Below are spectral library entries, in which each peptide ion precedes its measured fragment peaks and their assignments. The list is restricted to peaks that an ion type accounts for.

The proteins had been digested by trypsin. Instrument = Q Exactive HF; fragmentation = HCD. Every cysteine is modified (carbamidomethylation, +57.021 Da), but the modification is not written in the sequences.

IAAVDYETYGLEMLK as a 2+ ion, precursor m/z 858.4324
256.17 | 100 b3
185.13 | 94 b2
1361.63 | 81 y11
954.50 | 39 y8
1083.54 | 37 y9
1246.60 | 32 y10
157.13 | 32 a2
327.24 | 27 a4
690.38 | 23 y6
1460.71 | 23 y12
143.12 | 22 int(AV-28)
1531.73 | 19 y13
286.14 | 16 int(AVD)
853.44 | 14 y7
520.28 | 13 y4
391.24 | 12 y3
355.23 | 12 b4
357.17 | 6 int(AAVD)
470.25 | 6 b5
260.20 | 6 y2
171.11 | 5 int(AV)
279.10 | 5 int(DY)
1602.79 | 5 y14
251.10 | 4 int(DY-28)
147.11 | 4 y1
242.15 | 4 int(AAV)
1065.53 | 4 y9-18
300.15 | 3 int(GLE)
130.09 | 3 y1-17
Certainty: very strong

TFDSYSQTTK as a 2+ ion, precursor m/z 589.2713
221.13 | 100 a2
929.42 | 67 y8
129.10 | 19 y1-18
814.40 | 18 y7
120.08 | 16 F immonium
564.30 | 13 y5
249.12 | 13 b2
136.08 | 6 Y immonium
727.36 | 6 y6
911.40 | 5 y8-18
101.07 | 5 Q immonium
364.15 | 4 b3
147.11 | 4 y1
349.21 | 4 y3
Certainty: very strong

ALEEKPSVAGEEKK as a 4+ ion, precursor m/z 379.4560
157.13 | 100 a2
590.32 | 64 y5
129.10 | 61 y1-18
661.35 | 47 y6
331.18 | 24 y6^2
185.13 | 22 b2
275.21 | 19 y2
258.14 | 10 y4-18^2
102.06 | 9 E immonium
472.76 | 9 y9^2
147.11 | 9 y1
404.25 | 5 y3
295.66 | 5 y5^2
129.07 | 5 int(AG)
386.24 | 4 y3-18
533.29 | 4 y4
656.84 | 4 y12-18^2
187.07 | 4 int(GE)
130.09 | 4 y1-17
258.11 | 3 int(AGE)
Certainty: very strong

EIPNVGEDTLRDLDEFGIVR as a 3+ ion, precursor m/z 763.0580
682.35 | 100 y18^3
1023.02 | 98 y18^2
215.14 | 97 a2
867.94 | 92 y15^2
212.10 | 67 int(PN)
917.47 | 50 y16^2
974.49 | 42 y17^2
311.17 | 34 int(PNV)
720.40 | 20 y6
243.13 | 17 b2
717.39 | 13 y12^2
774.91 | 11 y13^2
184.11 | 9 int(PN-28)
175.12 | 8 y1
225.12 | 8 b2-18
591.36 | 8 y5
839.43 | 7 y14^2
444.29 | 6 y4
835.43 | 3 y7
1014.50 | 2 y18-17^2
436.22 | 2 b4-18
612.26 | 2 int(PNVGED)
535.29 | 2 b5-18
Certainty: very strong